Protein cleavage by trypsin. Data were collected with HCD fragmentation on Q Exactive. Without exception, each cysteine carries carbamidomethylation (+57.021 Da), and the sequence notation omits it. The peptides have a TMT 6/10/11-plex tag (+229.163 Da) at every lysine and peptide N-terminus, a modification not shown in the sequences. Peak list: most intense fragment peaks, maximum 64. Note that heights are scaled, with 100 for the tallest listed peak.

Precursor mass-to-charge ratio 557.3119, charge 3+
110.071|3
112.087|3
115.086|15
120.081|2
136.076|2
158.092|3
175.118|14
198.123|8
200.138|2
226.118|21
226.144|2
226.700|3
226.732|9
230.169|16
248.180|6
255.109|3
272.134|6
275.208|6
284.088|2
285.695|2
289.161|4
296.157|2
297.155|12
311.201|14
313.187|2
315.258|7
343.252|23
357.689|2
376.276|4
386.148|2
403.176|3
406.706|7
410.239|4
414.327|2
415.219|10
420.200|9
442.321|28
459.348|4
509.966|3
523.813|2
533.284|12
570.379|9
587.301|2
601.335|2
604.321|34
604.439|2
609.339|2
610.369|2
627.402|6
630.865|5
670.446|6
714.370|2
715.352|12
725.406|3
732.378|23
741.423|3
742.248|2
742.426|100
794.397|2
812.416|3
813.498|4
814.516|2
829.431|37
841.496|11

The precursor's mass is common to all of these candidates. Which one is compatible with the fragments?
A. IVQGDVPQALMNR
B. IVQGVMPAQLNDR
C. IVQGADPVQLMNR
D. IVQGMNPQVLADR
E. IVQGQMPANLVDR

A, sequence IVQGDVPQALMNR. Number of matched b and y ions: 14 for A, 5 for B, 9 for C, 5 for D and 5 for E.

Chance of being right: 99%
Labelled peaks: Imm-R-NH3 at 112.087 | y1-NH3 at 158.092 | y1 at 175.118 | int(PQ-CO) at 198.123 | int(PQ) at 226.118 | cleaved tag at 230.169 | y2-NH3 at 272.134 | y2 at 289.161 | int(PQA) at 297.155 | int(QAL) at 313.187 | a1 at 315.258 | b1 at 343.252 | y3-NH3 at 403.176 | y7-NH3²⁺ at 406.706 | int(PQAL) at 410.239 | a2 at 414.327 | y7²⁺ at 415.219 | y3 at 420.200 | b2 at 442.321 | y4 at 533.284 | b3 at 570.379 | y5 at 604.321 | b4-NH3 at 610.369 | b4 at 627.402 | y6-NH3 at 715.352 | b5-NH3 at 725.406 | y6 at 732.378 | b5 at 742.426 | a6 at 813.498 | a6+i at 814.516 | y7 at 829.431 | b6 at 841.496